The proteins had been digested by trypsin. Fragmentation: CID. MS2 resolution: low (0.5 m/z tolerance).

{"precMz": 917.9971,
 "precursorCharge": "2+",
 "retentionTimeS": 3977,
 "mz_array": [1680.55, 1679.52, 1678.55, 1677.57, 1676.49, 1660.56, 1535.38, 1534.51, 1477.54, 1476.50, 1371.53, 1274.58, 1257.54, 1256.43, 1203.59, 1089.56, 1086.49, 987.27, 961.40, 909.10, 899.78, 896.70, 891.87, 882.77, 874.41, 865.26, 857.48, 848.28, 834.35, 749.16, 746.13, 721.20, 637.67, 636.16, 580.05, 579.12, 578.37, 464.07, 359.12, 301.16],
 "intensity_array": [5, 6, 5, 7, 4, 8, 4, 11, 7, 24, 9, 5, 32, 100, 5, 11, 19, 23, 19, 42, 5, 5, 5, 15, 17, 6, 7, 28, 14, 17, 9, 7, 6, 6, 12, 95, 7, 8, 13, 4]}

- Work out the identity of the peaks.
  301.16,b1+
359.12,y3+
464.07,b2+
579.12,b3+
580.05,b3+ M+1
636.16,b4+
721.20,a5+
746.13,y7+
749.16,b5+
848.28,b6+
874.41,y8+
909.10,parent-H2O++
961.40,b7+
987.27,y9+
1086.49,y10+
1089.56,b8+
1203.59,b9+
1256.43,y12+
1257.54,y12+ M+1
1274.58,b10+
1371.53,y13+
1476.50,b12+
1477.54,b12+ M+1
1534.51,y14+
1535.38,y14+ M+1
1660.56,b14+

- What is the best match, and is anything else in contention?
    (+229.16)-AYDGLVIQNASDIAR - 0.99

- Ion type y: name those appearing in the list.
  y3, y7, y8, y9, y10, y12, y13 and y14.

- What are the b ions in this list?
  b1, b2, b3, b4, b5, b6, b7, b8, b9, b10, b12 and b14.

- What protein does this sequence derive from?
  Neuronal tyrosine-phosphorylated phosphoinositide-3-kinase adapter 2 (Nyap2, Q8BM65), residues 30 to 44.

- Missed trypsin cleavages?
  Zero.